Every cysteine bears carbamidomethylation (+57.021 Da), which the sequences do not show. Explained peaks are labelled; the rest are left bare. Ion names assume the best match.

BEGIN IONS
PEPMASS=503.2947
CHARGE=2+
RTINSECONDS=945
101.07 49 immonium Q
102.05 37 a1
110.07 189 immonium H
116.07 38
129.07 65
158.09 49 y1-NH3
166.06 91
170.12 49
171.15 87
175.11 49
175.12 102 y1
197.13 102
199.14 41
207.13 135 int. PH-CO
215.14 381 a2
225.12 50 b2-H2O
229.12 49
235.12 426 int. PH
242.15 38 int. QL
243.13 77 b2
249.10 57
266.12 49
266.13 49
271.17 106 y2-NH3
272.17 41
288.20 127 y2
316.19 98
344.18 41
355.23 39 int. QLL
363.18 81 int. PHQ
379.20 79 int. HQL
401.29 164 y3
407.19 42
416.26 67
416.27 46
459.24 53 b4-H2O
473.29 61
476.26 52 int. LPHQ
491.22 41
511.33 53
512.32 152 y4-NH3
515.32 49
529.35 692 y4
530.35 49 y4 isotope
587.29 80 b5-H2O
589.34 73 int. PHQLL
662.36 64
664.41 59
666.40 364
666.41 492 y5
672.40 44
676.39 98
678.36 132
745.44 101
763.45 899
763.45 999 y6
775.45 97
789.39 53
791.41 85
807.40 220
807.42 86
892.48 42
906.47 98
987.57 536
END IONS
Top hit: ELPHQLLR (99%)
PTMs: none
Theoretical neutral mass: 1004.5767 Da
Mass error: -1.9 ppm
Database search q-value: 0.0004

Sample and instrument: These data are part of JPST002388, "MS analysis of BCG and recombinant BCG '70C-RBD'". Experimental condition: organism: Mycobacterium bovis BCG; medium: Sauton medium; extract: SDS-PAGE gel band, in-gel trypsin digest. Proteins were proteolysed with trypsin. Source instrument: TripleTOF 5600.